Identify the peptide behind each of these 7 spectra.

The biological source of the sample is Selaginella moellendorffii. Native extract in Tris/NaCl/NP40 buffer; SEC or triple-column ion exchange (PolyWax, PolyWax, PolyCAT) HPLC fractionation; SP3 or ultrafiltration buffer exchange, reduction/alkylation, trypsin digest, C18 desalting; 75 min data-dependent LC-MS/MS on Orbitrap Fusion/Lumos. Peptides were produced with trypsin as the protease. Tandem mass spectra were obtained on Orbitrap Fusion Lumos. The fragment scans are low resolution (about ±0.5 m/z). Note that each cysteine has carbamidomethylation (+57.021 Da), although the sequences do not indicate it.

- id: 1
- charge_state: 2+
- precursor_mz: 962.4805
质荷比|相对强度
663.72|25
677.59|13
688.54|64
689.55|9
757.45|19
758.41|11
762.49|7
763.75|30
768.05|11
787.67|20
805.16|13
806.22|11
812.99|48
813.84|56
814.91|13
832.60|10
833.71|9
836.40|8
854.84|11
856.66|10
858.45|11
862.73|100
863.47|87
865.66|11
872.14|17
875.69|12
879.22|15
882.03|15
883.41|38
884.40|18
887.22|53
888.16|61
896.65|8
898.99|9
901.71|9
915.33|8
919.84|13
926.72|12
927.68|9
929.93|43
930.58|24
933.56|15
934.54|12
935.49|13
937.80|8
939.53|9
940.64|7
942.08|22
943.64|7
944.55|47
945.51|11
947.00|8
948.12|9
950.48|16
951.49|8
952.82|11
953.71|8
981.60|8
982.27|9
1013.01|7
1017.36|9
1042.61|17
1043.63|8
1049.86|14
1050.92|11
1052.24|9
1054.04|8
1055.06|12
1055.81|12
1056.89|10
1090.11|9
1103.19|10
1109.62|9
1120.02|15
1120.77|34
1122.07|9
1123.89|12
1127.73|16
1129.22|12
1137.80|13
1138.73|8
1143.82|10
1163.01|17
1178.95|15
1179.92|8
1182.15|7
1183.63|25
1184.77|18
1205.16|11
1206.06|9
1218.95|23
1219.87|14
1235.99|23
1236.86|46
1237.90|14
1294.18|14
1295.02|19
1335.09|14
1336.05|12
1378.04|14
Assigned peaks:
y6 688.54
y7 787.67
y9 1049.86
y12 1378.04
b8 762.49
b9 875.69
b11 1137.80
b12 1236.86
y6 13C 689.55
y9 13C 1050.92
b11 13C 1138.73
b12 13C 1237.90
Likeliest peptide: SGTGMITNLDFVPEVSTR (prob. 0.90)
Protein match: Rhodanese domain-containing protein (SELMODRAFT_94192, D8RID9)

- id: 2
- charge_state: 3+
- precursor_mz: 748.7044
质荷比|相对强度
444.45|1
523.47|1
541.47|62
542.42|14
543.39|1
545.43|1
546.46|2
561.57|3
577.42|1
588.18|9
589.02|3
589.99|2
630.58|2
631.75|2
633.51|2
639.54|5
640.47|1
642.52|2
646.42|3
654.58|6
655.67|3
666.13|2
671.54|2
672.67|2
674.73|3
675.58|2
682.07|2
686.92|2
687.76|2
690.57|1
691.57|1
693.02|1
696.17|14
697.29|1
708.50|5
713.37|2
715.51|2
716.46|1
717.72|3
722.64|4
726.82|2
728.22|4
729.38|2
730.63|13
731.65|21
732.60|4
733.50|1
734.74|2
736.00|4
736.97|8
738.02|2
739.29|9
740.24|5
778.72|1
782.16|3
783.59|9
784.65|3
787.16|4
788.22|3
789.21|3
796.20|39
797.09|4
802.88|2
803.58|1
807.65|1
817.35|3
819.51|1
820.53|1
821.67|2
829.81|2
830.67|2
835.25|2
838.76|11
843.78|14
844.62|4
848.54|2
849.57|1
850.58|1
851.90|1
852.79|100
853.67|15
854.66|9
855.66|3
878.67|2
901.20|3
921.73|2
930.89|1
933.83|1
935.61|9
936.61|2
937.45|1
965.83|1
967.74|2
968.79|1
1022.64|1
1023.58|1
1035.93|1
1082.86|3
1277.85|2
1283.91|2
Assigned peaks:
y5 541.47
y6 654.58
y7 783.59
y9 967.74
b11²⁺ 639.54
b12²⁺ 696.17
b13²⁺ 731.65
b14²⁺ 796.20
b15²⁺ 852.79
b16²⁺ 901.20
b15-H2O²⁺ 843.78
y5 13C 542.42
y6 13C 655.67
y7 13C 784.65
y9 13C 968.79
Likeliest peptide: AQDM[Oxidation]YHSLSEVLAELPPATR (prob. 0.99)
Protein match: hydroxyacylglutathione hydrolase (SELMODRAFT_149526, D8RSK7)

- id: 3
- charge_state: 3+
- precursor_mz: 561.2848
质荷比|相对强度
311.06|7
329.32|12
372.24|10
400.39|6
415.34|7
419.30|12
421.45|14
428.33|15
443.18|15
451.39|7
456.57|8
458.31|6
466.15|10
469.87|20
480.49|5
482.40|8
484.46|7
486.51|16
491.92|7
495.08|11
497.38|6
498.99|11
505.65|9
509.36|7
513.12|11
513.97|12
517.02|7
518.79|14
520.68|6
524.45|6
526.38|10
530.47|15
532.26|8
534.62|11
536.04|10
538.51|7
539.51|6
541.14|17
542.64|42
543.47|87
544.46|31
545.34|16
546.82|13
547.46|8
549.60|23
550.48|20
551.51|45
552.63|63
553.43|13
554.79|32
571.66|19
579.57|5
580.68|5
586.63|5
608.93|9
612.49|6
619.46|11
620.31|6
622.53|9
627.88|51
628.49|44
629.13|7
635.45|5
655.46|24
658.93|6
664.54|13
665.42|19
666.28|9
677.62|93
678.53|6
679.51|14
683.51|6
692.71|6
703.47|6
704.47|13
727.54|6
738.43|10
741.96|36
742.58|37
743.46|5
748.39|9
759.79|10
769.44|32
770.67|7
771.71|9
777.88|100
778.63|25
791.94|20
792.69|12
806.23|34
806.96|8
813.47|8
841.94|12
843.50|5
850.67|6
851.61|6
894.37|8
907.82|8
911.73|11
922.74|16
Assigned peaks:
y7 813.47
y9²⁺ 486.51
y10²⁺ 542.64
y12²⁺ 627.88
y13²⁺ 677.62
y14²⁺ 741.96
y15²⁺ 777.88
y16²⁺ 806.23
b5 428.33
b12²⁺ 543.47
Likeliest peptide: AGAEVIGISADTPESHK (prob. 0.99)
Protein match: thioredoxin-dependent peroxiredoxin (SELMODRAFT_105456, D8RQ35)

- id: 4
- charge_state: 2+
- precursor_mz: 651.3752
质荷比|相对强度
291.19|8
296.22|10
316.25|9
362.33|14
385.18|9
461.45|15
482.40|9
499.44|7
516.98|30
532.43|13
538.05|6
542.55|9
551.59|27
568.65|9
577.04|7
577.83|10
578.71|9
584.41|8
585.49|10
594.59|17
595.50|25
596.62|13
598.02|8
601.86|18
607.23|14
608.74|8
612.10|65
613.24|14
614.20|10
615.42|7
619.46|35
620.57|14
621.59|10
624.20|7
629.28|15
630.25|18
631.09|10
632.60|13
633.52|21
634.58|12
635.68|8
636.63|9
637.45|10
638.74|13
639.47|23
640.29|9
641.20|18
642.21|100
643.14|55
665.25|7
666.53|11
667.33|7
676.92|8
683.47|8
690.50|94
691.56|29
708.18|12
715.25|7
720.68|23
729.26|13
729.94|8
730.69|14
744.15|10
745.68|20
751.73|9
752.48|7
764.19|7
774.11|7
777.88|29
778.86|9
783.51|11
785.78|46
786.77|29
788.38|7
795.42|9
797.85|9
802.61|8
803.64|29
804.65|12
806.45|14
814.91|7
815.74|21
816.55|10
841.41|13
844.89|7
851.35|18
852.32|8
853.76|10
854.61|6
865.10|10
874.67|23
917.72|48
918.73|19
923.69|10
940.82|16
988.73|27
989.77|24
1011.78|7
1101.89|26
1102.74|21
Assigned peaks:
y3 291.19
y4 362.33
y5 461.45
y6 532.43
y7 619.46
y8 690.50
y9 803.64
y10 917.72
y11 988.73
y12 1101.89
y12²⁺ 551.59
b5 499.44
b7 683.47
b11 1011.78
b5-NH3 482.40
b6-H2O 594.59
b6-NH3 595.50
b7-NH3 666.53
b8-H2O 752.48
b10-NH3 923.69
prec-H2O²⁺ 642.21
b6-NH3 13C 596.62
y7 13C 620.57
y8 13C 691.56
y9 13C 804.65
y10 13C 918.73
y12 13C 1102.74
Likeliest peptide: VTLANLASAVASGK (prob. 0.99)

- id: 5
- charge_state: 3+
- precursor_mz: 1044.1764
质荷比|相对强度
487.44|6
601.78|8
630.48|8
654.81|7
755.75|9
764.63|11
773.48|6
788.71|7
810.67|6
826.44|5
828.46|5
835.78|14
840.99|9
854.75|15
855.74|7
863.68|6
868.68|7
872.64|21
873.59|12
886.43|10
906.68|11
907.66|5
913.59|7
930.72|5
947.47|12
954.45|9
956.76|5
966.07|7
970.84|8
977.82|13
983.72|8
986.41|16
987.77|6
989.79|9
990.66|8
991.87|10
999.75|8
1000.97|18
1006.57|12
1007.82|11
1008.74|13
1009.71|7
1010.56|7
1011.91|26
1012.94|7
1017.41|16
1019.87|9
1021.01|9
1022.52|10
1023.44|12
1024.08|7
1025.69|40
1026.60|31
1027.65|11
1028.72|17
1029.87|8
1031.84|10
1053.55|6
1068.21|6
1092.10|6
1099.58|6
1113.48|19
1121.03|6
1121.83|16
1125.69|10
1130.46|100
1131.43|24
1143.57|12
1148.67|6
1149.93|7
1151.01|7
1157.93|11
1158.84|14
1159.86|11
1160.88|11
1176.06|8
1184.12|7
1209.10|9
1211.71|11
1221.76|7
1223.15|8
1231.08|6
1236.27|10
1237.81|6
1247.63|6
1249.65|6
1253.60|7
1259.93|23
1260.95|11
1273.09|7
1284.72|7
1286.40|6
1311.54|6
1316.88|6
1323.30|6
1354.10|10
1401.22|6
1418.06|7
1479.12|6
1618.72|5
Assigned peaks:
y5 487.44
y7 764.63
y8 835.78
y9 906.68
y10 977.82
y13 1259.93
y17²⁺ 788.71
y24²⁺ 1130.46
b8 872.64
b23²⁺ 1113.48
b31²⁺ 1479.12
b8-H2O 854.75
b21-H2O²⁺ 1011.91
a10 1028.72
b8-H2O 13C 855.74
b8 13C 873.59
y9 13C 907.66
y13 13C 1260.95
Likeliest peptide: VVVTETGWPSGPESETGASPANAAAYNGGVVR (prob. 0.90)

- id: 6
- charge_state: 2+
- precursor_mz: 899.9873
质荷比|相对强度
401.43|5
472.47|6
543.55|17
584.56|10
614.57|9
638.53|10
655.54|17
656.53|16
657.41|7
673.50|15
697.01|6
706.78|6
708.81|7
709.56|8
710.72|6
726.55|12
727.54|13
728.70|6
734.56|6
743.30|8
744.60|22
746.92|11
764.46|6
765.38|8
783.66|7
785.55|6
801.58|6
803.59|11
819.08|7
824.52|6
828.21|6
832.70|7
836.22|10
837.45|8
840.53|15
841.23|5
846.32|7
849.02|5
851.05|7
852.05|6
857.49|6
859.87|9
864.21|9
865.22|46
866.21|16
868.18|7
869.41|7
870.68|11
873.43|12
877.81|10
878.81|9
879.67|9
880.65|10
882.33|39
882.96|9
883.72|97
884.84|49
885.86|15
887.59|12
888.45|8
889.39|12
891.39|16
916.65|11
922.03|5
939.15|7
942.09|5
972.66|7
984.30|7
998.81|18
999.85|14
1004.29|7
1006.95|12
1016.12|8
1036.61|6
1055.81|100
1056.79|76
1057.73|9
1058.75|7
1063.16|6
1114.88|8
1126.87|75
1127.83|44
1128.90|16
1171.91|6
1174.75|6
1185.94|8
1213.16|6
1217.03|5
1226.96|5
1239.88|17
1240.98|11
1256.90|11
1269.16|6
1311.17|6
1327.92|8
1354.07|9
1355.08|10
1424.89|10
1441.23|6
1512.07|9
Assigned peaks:
y3 401.43
y4 472.47
y5 543.55
y6 614.57
y9 883.72
y10 998.81
y11 1055.81
y12 1126.87
y13 1239.88
y14 1354.07
b7 673.50
b8 744.60
b9 801.58
b10 916.65
b14 1256.90
b15 1327.92
b17 1512.07
b7-H2O 655.54
b8-H2O 726.55
b8-NH3 727.54
b9-H2O 783.66
prec-H2O²⁺ 891.39
b8-NH3 13C 728.70
y9 13C 884.84
y10 13C 999.85
y11 13C 1056.79
y12 13C 1127.83
y13 13C 1240.98
Likeliest peptide: ASISSNLAGDPTAAAALLR (prob. 0.99)

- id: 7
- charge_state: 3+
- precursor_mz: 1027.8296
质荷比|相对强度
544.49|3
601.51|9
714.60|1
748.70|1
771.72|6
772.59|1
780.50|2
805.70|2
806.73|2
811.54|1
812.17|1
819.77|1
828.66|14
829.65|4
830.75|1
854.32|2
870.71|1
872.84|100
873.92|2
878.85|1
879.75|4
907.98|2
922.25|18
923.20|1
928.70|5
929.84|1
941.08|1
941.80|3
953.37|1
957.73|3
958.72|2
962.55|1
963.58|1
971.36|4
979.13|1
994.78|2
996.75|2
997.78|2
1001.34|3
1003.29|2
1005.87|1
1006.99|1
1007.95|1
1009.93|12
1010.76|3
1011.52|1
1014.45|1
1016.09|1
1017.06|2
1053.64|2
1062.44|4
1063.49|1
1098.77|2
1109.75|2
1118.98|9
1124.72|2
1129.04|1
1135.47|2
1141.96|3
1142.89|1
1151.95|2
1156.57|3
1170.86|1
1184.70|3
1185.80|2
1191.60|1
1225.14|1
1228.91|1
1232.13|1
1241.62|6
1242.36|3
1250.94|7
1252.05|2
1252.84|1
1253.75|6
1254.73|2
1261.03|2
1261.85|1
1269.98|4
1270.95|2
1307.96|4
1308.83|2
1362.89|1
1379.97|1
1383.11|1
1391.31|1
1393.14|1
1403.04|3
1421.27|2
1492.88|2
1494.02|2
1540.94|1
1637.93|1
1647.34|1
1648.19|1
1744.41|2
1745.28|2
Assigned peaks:
y5 544.49
y6 601.51
y8 771.72
y9 828.66
y10 941.80
y12 1141.96
y24²⁺ 1151.95
b12 1253.75
b15 1492.88
b24²⁺ 1184.70
b26²⁺ 1269.98
b22-H2O²⁺ 1118.98
y8 13C 772.59
y9 13C 829.65
y12 13C 1142.89
b12 13C 1254.73
b15 13C 1494.02
Likeliest peptide: DSVPM[Oxidation]SFGGTEEPAAYGEVISIGGLGPSVNK (prob. 0.90)
Protein match: L-dopachrome isomerase (SELMODRAFT_147673, D8QR97)